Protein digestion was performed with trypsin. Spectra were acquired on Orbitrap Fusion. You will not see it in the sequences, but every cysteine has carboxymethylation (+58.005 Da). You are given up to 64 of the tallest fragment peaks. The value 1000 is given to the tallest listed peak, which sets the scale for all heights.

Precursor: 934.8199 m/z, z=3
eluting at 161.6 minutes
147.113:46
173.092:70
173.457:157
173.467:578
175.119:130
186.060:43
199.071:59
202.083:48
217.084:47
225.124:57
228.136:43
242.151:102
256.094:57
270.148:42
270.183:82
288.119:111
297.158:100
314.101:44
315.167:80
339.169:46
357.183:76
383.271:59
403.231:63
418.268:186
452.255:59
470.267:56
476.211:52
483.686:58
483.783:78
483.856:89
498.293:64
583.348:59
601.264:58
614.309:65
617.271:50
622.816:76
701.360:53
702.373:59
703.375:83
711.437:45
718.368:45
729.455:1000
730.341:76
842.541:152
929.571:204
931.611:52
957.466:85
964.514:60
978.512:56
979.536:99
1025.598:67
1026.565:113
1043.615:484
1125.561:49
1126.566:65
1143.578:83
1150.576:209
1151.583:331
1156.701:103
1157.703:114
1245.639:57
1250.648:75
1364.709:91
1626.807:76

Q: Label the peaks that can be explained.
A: 147.113: y1 +K, 418.268: y4 +SAL, 729.455: y7 +PTI, 842.541: y8 +L, 929.571: y9 +S, 1043.615: y10 +N, 1156.701: y11 +I, 270.183: b3 +VGL, 383.271: b4 +L, 498.293: b5 +D, 730.341: b7 +CA, 1143.578: b11, 711.437: y7-H2O, 1025.598: y10-H2O, 1125.561: b11-H2O, 173.092: int TA, 199.071: int SE-H2O, 202.083: int NS, 217.084: int SE, 228.136: int LN, 288.119: int TAD, 297.158: int LNS-H2O, 315.167: int LNS, 470.267: int PTISA, 583.348: int PTISAL, 1126.566: b11-H2O isotope, 1157.703: y11 isotope

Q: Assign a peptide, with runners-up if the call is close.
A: VGLLDCALNSVTADSEINSLPTISALK
ID confidence: 0.99
Competing matches: nothing close

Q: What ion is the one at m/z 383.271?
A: m/z 383.271 is identified as b4, representing the first 4 residues (VGLL), charge 1+.